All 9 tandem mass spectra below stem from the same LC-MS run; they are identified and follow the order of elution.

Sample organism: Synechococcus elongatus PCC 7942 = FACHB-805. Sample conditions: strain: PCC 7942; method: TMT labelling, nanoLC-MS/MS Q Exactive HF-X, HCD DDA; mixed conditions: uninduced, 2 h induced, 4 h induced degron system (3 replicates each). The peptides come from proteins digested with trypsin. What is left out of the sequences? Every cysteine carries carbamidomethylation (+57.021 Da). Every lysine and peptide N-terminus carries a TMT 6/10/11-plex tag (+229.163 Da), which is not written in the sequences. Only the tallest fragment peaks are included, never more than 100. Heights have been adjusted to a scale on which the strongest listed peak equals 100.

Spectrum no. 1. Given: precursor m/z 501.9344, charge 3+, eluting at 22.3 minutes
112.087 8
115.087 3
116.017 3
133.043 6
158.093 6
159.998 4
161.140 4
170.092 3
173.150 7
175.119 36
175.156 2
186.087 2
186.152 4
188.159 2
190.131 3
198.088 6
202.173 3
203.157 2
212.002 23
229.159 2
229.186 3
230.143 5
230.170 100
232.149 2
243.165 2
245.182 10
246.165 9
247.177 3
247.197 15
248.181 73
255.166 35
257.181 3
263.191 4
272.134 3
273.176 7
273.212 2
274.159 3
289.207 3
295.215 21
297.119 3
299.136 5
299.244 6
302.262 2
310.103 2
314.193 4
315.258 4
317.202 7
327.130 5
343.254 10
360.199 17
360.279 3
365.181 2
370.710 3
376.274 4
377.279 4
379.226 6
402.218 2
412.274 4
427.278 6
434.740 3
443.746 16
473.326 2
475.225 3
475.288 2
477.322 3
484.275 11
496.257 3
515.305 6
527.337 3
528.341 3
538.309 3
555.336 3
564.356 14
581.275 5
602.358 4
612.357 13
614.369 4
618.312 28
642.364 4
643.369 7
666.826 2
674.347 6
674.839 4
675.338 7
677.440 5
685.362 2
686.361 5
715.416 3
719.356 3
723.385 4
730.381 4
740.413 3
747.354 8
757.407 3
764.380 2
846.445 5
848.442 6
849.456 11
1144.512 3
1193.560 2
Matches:
1. LCDEQGQLRR - probable
Formula: C58[13C]4H107N20[15N]O20S | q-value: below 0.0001 | Order not shown by the fragments: C2-D3, Q5-R9
Fragment assignments: {"112.09": "immonium R-NH3", "133.04": "immonium C(cam)", "158.09": "y1-NH3+", "175.12": "y1+", "230.17": "cleaved tag", "314.19": "y2-NH3+", "315.26": "a1+", "343.25": "b1+", "370.71": "y6-NH3++", "379.23": "y6++", "427.28": "y3-NH3+", "434.74": "y7-H2O++", "443.75": "y7++", "475.29": "a2+", "496.26": "prec-NH3+++", "555.34": "y4-NH3+", "581.28": "y9++", "612.36": "y5-NH3+", "618.31": "b3+", "719.36": "a4+", "740.41": "y6-NH3+", "747.35": "b4+", "1144.51": "y9-NH3+"}

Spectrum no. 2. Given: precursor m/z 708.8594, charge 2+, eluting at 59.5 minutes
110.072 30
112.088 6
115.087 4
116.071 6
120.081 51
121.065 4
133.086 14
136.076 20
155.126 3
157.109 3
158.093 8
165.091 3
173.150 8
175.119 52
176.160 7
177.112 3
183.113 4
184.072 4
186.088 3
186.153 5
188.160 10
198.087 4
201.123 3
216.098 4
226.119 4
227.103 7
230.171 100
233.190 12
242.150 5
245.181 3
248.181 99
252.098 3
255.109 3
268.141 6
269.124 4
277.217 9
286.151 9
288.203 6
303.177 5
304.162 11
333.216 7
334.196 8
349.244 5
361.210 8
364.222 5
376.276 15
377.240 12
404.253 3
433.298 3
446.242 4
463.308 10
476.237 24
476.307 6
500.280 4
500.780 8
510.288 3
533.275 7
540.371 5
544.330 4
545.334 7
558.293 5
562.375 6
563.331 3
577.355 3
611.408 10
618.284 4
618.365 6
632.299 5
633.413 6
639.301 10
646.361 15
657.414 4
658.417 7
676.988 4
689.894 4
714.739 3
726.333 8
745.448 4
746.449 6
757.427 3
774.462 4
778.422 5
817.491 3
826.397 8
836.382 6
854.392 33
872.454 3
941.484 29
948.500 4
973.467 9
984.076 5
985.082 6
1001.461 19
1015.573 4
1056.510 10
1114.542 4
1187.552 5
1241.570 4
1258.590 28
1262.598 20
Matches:
1. MDYSQFIQR - confident
Formula: C60[13C]4H98N15[15N]O18S | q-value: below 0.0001 | Order not shown by the fragments: none
Fragment assignments: {"112.09": "immonium R-NH3", "120.08": "immonium F", "136.08": "immonium Y", "157.11": "y1-H2O+", "158.09": "y1-NH3+", "175.12": "y1+", "230.17": "cleaved tag", "286.15": "y2-NH3+", "303.18": "y2+", "333.22": "a1+", "361.21": "b1+", "476.24": "b2+", "563.33": "y4+", "639.30": "b3+", "726.33": "b4+", "778.42": "y6+", "826.40": "a5+", "836.38": "b5-H2O+", "854.39": "b5+", "941.48": "y7+", "973.47": "a6+", "1001.46": "b6+", "1056.51": "y8+", "1114.54": "b7+"}

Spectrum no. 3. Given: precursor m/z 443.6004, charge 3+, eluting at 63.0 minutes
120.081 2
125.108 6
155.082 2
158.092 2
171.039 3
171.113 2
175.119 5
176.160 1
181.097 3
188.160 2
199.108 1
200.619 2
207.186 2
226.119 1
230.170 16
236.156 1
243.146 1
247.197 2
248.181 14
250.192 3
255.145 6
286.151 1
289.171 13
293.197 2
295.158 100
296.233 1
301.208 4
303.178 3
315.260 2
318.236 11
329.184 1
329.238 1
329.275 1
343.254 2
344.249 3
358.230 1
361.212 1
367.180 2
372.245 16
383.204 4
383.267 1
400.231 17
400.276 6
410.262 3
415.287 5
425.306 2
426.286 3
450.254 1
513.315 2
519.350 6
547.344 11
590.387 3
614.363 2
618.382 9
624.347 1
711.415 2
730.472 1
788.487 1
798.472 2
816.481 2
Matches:
1. LGFAPTIPGAR - confident
Formula: C59[13C]4H102N15[15N]O15 | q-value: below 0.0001 | Order not shown by the fragments: G9-A10
Fragment assignments: {"120.08": "immonium F", "158.09": "y1-NH3+", "175.12": "y1+", "200.62": "y4++", "226.12": "internal-PGA", "230.17": "cleaved tag", "286.15": "y3-NH3+", "303.18": "y3+", "315.26": "a1+", "343.25": "b1+", "383.20": "y4-NH3+", "400.23": "y4+", "400.28": "b2+", "513.32": "y5+", "519.35": "a3+", "547.34": "b3+", "590.39": "a4+", "614.36": "y6+", "618.38": "b4+", "711.42": "y7+", "788.49": "a6+", "798.47": "b6-H2O+", "816.48": "b6+"}

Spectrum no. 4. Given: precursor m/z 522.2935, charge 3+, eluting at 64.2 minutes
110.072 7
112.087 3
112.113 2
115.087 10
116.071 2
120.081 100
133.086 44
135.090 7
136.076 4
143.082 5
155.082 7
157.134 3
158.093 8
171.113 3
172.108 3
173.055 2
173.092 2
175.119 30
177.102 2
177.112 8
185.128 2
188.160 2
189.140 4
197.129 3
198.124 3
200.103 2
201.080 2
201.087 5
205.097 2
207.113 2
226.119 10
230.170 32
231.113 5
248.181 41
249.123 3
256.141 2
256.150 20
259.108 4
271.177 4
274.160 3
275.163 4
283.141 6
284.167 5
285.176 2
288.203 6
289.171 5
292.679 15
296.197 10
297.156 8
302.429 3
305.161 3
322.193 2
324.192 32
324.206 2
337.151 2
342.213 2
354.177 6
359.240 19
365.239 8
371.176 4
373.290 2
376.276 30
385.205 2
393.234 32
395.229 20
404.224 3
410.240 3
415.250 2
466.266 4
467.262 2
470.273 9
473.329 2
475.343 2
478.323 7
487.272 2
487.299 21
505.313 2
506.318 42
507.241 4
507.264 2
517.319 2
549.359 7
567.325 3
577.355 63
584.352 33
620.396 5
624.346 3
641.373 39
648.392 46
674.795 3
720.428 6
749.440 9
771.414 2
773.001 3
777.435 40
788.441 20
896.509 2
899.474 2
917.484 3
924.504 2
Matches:
1. YLAAEFGPQAIR - confident
Formula: C70[13C]4H114N17[15N]O19 | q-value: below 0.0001 | Order not shown by the fragments: none
Fragment assignments: {"112.09": "immonium R-NH3", "115.09": "internal-AA-CO", "120.08": "immonium F", "136.08": "immonium Y", "143.08": "internal-AA", "155.08": "internal-GP", "157.13": "internal-LA-CO", "158.09": "y1-NH3+", "172.11": "internal-QA-CO", "173.09": "internal-AE-CO", "175.12": "y1+", "177.10": "internal-FG-CO", "185.13": "internal-LA", "198.12": "internal-PQ-CO", "200.10": "internal-QA", "201.09": "internal-AE", "205.10": "internal-FG", "226.12": "internal-PQ", "230.17": "cleaved tag", "271.18": "y2-NH3+", "283.14": "internal-GPQ", "284.17": "y5-NH3++", "288.20": "y2+", "292.68": "y5++", "297.16": "internal-PQA", "342.21": "y3-NH3+", "354.18": "internal-GPQA", "359.24": "y3+", "365.24": "a1+", "385.21": "internal-LAAE", "393.23": "b1+", "410.24": "internal-PQAI", "470.27": "y4-NH3+", "478.32": "a2+", "487.30": "y4+", "506.32": "b2+", "549.36": "a3+", "567.33": "y5-NH3+", "577.36": "b3+", "584.35": "y5+", "620.40": "a4+", "624.35": "y6-NH3+", "641.37": "y6+", "648.39": "b4+", "749.44": "a5+", "771.41": "y7-NH3+", "777.44": "b5+", "788.44": "y7+", "896.51": "a6+", "899.47": "y8-H2O+", "917.48": "y8+", "924.50": "b6+"}

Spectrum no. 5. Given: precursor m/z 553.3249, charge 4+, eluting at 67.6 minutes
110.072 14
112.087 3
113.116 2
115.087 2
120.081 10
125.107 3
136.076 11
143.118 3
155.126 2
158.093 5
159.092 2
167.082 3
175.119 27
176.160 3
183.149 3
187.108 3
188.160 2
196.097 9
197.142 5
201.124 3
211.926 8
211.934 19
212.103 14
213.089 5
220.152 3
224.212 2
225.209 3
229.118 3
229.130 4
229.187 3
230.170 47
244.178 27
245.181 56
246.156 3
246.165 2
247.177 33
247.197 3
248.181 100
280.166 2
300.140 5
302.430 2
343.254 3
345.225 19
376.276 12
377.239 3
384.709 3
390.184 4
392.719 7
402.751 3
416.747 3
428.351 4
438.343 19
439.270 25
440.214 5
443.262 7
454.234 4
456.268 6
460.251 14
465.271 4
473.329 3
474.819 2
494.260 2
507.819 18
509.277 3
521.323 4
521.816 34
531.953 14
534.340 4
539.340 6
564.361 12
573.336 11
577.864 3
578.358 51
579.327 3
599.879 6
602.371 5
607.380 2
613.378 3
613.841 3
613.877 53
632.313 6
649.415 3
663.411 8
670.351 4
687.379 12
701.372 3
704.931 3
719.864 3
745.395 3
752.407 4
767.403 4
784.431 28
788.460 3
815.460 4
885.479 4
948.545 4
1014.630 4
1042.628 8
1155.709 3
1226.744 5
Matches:
1. FRPTTPILAVTPNIDVAR - confident
Formula: C98[13C]4H169N26[15N]O27 | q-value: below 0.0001 | Order not shown by the fragments: R2-T5
Fragment assignments: {"112.09": "immonium R-NH3", "120.08": "immonium F", "158.09": "y1-NH3+", "175.12": "y1+", "229.13": "y2-NH3+", "230.17": "cleaved tag", "246.16": "y2+", "345.23": "y3+", "377.24": "b1+", "392.72": "y7++", "416.75": "b5++", "440.21": "internal-PNID", "456.27": "b6-H2O++", "460.25": "y4+", "465.27": "b6++", "521.82": "b7++", "573.34": "y5+", "578.36": "b8++", "613.88": "b9++", "663.41": "b10++", "670.35": "y6-NH3+", "687.38": "y6+", "704.93": "b11-H2O++", "767.40": "y7-NH3+", "784.43": "y7+", "815.46": "b5-NH3+", "885.48": "y8+", "1014.63": "a7+", "1042.63": "b7+", "1155.71": "b8+", "1226.74": "b9+"}

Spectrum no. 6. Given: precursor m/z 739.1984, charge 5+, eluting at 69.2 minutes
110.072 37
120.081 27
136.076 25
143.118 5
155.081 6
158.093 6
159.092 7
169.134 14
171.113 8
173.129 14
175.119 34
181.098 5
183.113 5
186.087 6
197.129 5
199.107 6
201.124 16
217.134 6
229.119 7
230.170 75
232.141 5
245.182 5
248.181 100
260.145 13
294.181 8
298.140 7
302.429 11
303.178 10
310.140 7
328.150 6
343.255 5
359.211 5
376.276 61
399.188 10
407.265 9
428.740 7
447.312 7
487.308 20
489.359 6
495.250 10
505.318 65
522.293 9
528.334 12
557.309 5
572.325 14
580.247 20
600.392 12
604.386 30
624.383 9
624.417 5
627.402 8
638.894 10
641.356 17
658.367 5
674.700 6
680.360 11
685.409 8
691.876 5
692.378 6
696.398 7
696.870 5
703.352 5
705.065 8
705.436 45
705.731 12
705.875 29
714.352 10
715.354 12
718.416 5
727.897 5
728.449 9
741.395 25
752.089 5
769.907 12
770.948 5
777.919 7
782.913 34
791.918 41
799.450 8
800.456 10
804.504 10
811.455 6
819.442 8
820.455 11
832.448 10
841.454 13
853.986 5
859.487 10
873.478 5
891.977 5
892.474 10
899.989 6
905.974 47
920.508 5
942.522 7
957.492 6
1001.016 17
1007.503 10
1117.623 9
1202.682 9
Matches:
1. EIDRTPATPAEATVEPPVLDSAPTEAVTVEK - probable
Formula: C156[13C]8H269N37[15N]2O56 | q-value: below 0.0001 | Order not shown by the fragments: I2-T8, P9-A10, P16-A22, P23-A26
Fragment assignments: {"230.17": "cleaved tag", "294.18": "y3-NH3++", "298.14": "internal-PAE", "310.14": "internal-PTE-H2O", "328.15": "internal-PTE", "359.21": "b1+", "376.28": "y1+", "399.19": "internal-TPAE", "407.27": "internal-PPVL", "487.31": "y2-H2O+", "505.32": "y2+", "522.29": "internal-PPVLD", "557.31": "b8++", "604.39": "y3+", "641.36": "b10++", "696.87": "b11-H2O++", "705.44": "y4+", "705.88": "b11++", "741.40": "b12++", "782.91": "b13-H2O++", "791.92": "b13++", "804.50": "y5+", "832.45": "b14-H2O++", "841.45": "b14++", "905.97": "b15++", "1202.68": "y9+"}

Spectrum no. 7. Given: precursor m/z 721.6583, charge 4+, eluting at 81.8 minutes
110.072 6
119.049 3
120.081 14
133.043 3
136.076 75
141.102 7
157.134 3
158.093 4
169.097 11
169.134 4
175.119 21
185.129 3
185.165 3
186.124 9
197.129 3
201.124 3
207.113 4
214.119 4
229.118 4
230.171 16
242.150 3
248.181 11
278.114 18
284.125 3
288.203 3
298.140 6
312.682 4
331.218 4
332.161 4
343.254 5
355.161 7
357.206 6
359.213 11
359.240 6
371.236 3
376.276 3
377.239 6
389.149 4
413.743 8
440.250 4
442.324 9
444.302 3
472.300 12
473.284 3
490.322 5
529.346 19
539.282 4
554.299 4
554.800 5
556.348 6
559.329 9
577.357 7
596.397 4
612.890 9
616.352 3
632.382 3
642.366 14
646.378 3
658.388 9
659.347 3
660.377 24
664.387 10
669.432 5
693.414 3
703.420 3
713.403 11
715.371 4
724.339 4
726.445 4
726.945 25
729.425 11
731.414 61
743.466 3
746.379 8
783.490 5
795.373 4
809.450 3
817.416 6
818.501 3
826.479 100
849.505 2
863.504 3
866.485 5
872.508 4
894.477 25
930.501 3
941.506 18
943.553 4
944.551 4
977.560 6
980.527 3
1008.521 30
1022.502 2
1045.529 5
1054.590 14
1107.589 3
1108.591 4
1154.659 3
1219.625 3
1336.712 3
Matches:
1. TTPGKPAIIDLCIDLASADQLGR - probable
Formula: C120[13C]8H217N31[15N]2O39S | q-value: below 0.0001 | Order not shown by the fragments: T2-K5, P6-A7, A18-D19, Q20-G22
Fragment assignments: {"133.04": "immonium C(cam)", "158.09": "y1-NH3+", "175.12": "y1+", "230.17": "cleaved tag", "331.22": "b1+", "472.30": "b5++", "473.28": "y4+", "556.35": "b7++", "612.89": "b8++", "659.35": "y6+", "669.43": "b9++", "726.95": "b10++", "746.38": "y7+", "783.49": "b11++", "817.42": "y8+", "863.50": "b12++", "930.50": "y9+", "977.56": "b14++", "1045.53": "y10+"}
Likely co-fragmented peptide: EISTAYNVLDPAEGIALR (3+, m/z 721.06): y2+ 288.20, y3+ 359.24, y5+ 529.35, b3+ 559.33, y6+ 658.39, b4+ 660.38, y7+ 729.43, b5+ 731.41, y8+ 826.48, b6+ 894.48, y9+ 941.51, b7+ 1008.52, y10+ 1054.59, b8+ 1107.59

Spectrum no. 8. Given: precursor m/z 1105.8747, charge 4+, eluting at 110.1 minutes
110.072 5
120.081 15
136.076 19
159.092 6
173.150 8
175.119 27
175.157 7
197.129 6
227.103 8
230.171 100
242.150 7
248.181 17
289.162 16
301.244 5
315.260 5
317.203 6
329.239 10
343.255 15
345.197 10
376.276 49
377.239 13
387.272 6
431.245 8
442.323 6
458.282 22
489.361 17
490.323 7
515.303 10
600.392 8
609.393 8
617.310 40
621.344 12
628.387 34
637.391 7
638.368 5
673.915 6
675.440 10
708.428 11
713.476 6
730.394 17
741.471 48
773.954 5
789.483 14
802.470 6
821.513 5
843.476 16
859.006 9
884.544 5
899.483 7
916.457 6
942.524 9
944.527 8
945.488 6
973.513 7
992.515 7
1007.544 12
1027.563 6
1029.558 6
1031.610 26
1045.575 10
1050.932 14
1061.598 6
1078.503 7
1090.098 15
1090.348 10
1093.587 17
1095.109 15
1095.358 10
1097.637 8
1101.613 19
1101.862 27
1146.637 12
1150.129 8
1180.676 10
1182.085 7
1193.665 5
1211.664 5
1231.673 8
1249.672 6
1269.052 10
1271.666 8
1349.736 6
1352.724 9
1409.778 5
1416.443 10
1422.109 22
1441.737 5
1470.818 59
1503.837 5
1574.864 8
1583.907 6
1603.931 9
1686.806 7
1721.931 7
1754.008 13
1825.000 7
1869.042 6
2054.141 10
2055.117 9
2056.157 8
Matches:
1. SNADLLTTPELRQEFIQIYLELGAEEAKNWLK - probable
Formula: C193[13C]12H326N45[15N]3O59 | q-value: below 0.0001 | Order not shown by the fragments: A3-D4, P9-E10, L11-E14, F15-I16, Y19-E21, A24-E25, A27-K28
Fragment assignments: {"120.08": "immonium F", "136.08": "immonium Y", "159.09": "immonium W", "230.17": "cleaved tag", "242.15": "internal-LGA", "317.20": "b1+", "376.28": "y1+", "431.25": "b2+", "489.36": "y2+", "609.39": "y6++", "617.31": "b4+", "673.92": "y7++", "675.44": "y3+", "730.39": "b5+", "773.95": "y9++", "789.48": "y4+", "802.47": "y10++", "843.48": "b6+", "859.01": "y11++", "899.48": "b14++", "944.53": "b7+", "1027.56": "b8-H2O+", "1029.56": "b16++", "1045.58": "b8+", "1061.60": "y14++", "1093.59": "b17++", "1101.61": "prec-NH3++++", "1101.86": "prec-NH3++++ isotope", "1150.13": "b18++", "1271.67": "b10+", "1352.72": "b21++", "1603.93": "y10+"}
Likely co-fragmented peptide: FLFAIQETPTFALDVIR (2+, m/z 1105.63): y1+ 175.12, y3+ 387.27, b2+ 490.32, b3+ 637.39, b4+ 708.43, b5+ 821.51

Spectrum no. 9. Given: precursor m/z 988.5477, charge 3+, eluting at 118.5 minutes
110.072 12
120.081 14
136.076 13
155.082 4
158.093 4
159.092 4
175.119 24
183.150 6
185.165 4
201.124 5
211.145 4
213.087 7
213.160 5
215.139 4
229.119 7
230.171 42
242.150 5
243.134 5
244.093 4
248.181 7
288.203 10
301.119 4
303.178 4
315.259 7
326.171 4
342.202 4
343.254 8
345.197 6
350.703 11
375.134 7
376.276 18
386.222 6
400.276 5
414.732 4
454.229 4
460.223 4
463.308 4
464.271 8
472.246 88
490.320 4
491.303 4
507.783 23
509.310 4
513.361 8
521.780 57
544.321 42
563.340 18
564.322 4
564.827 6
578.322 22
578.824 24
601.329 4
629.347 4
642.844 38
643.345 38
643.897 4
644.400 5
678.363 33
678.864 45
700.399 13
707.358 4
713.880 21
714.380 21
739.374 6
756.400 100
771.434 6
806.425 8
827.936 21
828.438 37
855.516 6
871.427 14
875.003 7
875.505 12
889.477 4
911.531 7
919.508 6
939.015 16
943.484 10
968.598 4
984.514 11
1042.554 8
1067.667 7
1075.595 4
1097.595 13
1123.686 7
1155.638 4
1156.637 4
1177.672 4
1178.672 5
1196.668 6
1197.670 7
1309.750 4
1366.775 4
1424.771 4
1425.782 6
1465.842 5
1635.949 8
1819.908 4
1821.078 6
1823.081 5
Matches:
1. YAVHAGDVIEAALDLVLLDPDLQQR - confident
Formula: C130[13C]4H216N33[15N]O41 | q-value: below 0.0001 | Order not shown by the fragments: Y1-A2, P20-D21, L22-Q23
Fragment assignments: {"110.07": "immonium H", "136.08": "immonium Y", "158.09": "y1-NH3+", "175.12": "y1+", "185.17": "internal-VI-CO", "201.12": "internal-LD-CO", "213.09": "internal-DP", "213.16": "internal-VI", "215.14": "internal-IE-CO", "229.12": "internal-LD", "230.17": "cleaved tag", "242.15": "internal-LQ", "243.13": "internal-IE", "244.09": "internal-AGD", "303.18": "y2+", "326.17": "internal-LDP", "342.20": "internal-VIE", "350.70": "b4++", "386.22": "b5++", "414.73": "b6++", "454.23": "internal-PDLQ", "464.27": "b2+", "472.25": "b7++", "521.78": "b8++", "544.32": "y4+", "563.34": "b3+", "578.32": "b9++", "578.82": "b9++ isotope", "642.84": "b10++", "643.35": "b10++ isotope", "678.36": "b11++", "678.86": "b11++ isotope", "700.40": "b4+", "713.88": "b12++", "714.38": "b12++ isotope", "739.37": "y6-NH3+", "756.40": "y6+", "771.43": "b5+", "827.94": "b14++", "828.44": "b14++ isotope", "871.43": "y7+", "943.48": "b7+", "984.51": "y8+", "1042.55": "b8+", "1097.60": "y9+", "1155.64": "b9+", "1156.64": "b9+ isotope", "1196.67": "y10+", "1197.67": "y10+ isotope", "1309.75": "y11+", "1424.77": "y12+", "1425.78": "y12+ isotope"}